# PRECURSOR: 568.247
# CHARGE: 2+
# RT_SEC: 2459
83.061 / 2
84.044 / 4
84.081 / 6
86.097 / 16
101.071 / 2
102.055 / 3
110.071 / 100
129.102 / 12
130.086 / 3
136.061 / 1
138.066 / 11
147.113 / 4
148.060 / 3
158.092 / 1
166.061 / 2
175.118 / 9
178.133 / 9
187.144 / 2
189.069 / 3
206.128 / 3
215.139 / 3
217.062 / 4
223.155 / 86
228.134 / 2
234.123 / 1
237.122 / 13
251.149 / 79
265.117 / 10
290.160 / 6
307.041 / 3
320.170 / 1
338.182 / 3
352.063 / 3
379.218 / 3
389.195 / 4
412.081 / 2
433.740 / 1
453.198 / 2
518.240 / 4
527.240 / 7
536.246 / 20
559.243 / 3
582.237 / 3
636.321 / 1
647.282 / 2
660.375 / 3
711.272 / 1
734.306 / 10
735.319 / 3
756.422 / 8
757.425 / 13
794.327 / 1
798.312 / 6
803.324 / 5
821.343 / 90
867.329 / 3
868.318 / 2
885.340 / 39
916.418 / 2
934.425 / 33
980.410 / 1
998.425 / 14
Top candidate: HLSSEEM(+15.99)MR, tentative, 50%; or HLSSEEMM(+15.99)R, tentative, 50%
The doubt is over which residue is modified.
Precursor neutral mass: 1134.479 Da
Peak assignments for the first candidate: 84.044: Imm-E-H2O, 86.097: Imm-L/I, 102.055: Imm-E, 110.071: Imm-H, 158.092: y1-NH3, 175.118: y1, 223.155: a2, 251.149: b2, 320.170: b3-H2O, 338.182: b3, 389.195: y3-CH4SO, 453.198: y3, 518.240: y4-CH4SO, 536.246: b5-H2O, 559.243: p-H2O^2, 582.237: y4, 647.282: y5-CH4SO, 711.272: y5, 798.312: y6, 821.343: y7-CH4SO, 867.329: y7-H2O, 868.318: y7-NH3, 885.340: y7, 934.425: y8-CH4SO, 980.410: y8-H2O, 998.425: y8

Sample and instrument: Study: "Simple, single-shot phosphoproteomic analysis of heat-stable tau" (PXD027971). Species in the dataset: Macaca mulatta and Rattus norvegicus. Conditions of this sample: material: dorsolateral prefrontal cortex; time: 19.5 years of age; age group: aged, low tau phosphorylation; extract: heat-stable fraction, total lysate (unenriched). For digestion, trypsin was used. The mass spectrometer was Q Exactive.